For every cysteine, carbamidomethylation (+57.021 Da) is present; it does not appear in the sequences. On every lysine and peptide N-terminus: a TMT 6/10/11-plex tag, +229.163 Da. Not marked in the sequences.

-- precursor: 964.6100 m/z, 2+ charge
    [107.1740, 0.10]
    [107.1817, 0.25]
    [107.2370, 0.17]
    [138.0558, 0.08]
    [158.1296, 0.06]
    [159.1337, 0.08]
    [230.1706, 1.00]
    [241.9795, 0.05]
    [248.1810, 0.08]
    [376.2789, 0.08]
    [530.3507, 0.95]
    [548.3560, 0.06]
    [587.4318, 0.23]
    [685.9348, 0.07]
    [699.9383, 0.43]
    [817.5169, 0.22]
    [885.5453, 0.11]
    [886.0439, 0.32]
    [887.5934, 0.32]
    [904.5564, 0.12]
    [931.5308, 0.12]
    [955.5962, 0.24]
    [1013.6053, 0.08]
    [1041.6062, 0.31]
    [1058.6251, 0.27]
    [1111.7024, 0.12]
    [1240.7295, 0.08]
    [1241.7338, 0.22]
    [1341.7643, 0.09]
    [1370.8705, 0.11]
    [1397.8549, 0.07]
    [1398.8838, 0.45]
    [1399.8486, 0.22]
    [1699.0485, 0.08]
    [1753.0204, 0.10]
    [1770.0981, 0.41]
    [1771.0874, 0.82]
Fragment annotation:
| m/z | ion |
|---|---|
| 376.28 | y1 |
| 530.35 | y3 |
| 887.59 | y4 |
| 1111.70 | y6 |
| 1240.73 | y7 |
| 1341.76 | y8 |
| 587.43 | b1 |
| 817.52 | b3 |
| 904.56 | b4 |
| 1041.61 | b5 |
| 1398.88 | b6 |
| 699.94 | b6^2 |
| 1370.87 | a6 |
| 955.60 | prec-18^2 |
| 230.17 | whole tag |
Best candidate: KTESHKPGK
Assignment confidence: 99%
Modified residues: only the fixed ones | Theoretical neutral mass: 1927.2026 Da | Mass error: +1.5 ppm | Cleavages seen: 7 of 8 | From protein: Histone H2A type 2-B (H2AC21, Q8IUE6) | Position in protein: 120-128 | Neutral mass: 1927.205 Da | Order not fixed by the main ion series: P7-G8

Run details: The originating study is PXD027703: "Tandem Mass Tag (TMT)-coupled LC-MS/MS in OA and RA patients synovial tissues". Source species: Homo sapiens. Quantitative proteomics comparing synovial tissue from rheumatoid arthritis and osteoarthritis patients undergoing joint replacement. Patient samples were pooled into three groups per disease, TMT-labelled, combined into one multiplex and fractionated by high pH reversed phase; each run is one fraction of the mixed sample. Experimental condition: run type: fraction series; material: synovial tissue; mixed groups: rheumatoid arthritis pools and osteoarthritis pools; extract: high pH reversed-phase peptide fraction. Protein digestion was performed with trypsin. Spectra from Q Exactive, fragmentation method HCD.